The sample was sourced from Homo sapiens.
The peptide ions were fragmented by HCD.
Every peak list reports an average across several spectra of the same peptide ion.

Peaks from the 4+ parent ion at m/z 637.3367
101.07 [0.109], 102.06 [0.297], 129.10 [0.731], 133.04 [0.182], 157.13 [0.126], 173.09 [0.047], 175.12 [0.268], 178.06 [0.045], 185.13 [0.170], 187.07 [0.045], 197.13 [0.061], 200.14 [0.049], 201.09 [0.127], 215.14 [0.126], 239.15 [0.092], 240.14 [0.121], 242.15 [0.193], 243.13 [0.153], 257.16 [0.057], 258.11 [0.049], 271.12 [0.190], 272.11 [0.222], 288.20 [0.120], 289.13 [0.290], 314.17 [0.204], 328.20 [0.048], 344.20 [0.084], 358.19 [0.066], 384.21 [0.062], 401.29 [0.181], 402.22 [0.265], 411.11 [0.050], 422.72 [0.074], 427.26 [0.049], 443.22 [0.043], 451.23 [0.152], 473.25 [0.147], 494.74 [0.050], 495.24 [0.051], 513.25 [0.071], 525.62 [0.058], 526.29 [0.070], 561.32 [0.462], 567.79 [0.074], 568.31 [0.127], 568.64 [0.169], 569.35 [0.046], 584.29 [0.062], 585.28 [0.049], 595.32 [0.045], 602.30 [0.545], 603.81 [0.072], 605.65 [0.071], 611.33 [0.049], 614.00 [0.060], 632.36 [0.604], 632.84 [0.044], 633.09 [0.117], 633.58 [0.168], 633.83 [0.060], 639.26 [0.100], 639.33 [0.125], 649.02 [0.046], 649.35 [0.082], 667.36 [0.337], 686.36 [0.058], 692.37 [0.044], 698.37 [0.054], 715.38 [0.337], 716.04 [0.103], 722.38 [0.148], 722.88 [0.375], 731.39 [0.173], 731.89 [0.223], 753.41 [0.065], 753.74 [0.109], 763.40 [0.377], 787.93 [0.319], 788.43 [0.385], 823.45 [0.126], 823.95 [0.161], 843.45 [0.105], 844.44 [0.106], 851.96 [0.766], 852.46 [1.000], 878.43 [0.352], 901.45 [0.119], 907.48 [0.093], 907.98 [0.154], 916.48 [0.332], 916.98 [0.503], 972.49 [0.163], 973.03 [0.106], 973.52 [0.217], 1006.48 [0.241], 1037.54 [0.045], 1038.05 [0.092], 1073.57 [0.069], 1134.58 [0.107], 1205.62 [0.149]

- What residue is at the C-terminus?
  Arginine, R.

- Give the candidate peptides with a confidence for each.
  C(+57.02)KLAELEGALQKAKQDMAC(+57.02)LIR (confidence 0.99)

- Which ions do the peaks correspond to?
  852.46 [y15++ M+1], 851.96 [y15++], 632.36 [y5+], 602.30 [b5+], 916.98 [y16++ M+1], 561.32 [y4+], 788.43 [y13++ M+1], 763.40 [y6+], 722.88 [y12-NH3++], 878.43 [y7+], 667.36 [y11++], 715.38 [b6+], 916.48 [y16++], 787.93 [y13++], 102.06 [Imm-E], 289.13 [b2+], 175.12 [y1+], 402.22 [b3+], 1006.48 [y8+], 731.89 [y12++ M+1], 272.11 [b2-NH3+], 973.52 [y17++ M+1], 314.17 [int. LAE], 242.15 [int. LQ], 271.12 [b2-H2O+], 133.04 [a1+], 401.29 [y3+], 731.39 [y12++], 185.13 [int. LA], 568.64 [y15+++ M+1], 972.49 [b9+], 823.95 [y14++ M+1], 907.98 [y16-NH3++], 243.13 [int. EL], 451.23 [b8++], 1205.62 [y10+], 722.38 [y12-H2O++], 473.25 [b4+], 568.31 [y15+++], 201.09 [int. AE], 823.45 [y14++], 157.13 [int. LA-CO], 215.14 [int. EL-CO], 288.20 [y2+], 901.45 [b8+], 633.09 [prec-NH3++++], 753.74 [y20+++ M+1], 101.07 [Imm-Q], 1134.58 [y9+], 973.03 [y17++], 843.45 [y15-NH3++], 907.48 [y16-H2O++], 1038.05 [y18++ M+1], 649.35 [y17+++ M+1], 567.79 [y9++], 422.72 [b7++], 358.19 [b6++], 753.41 [y20+++], 584.29 [b5-H2O+], 384.21 [b3-H2O+], 525.62 [y13+++], 257.16 [int. QK], 495.24 [y8-H2O++ M+1], 494.74 [y8-H2O++], 258.11 [int. EGA], 427.26 [int. LAEL], 585.28 [b5-NH3+], 200.14 [int. KA], 611.33 [y16+++], 328.20 [int. QKA], 173.09 [int. AE-CO], 649.02 [y17+++], 1037.54 [y18++], 595.32 [b16+++], 187.07 [int. EG], 632.84 [prec-H2O++++], 443.22 [int. AELE]

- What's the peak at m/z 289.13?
  At m/z 289.13 the ion is b2+, which denotes the first 2 residues (CK), charge 1+.

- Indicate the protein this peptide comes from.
  Keratin, type II cuticular Hb3 (KRT83, P78385), residues 371 to 392; it is shared, with other genes numbering 3.

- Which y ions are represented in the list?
  y1, y2, y3, y4, y5, y6, y7, y8, y9, y10, y11, y12, y13, y14, y15, y16, y17, y18 and y20.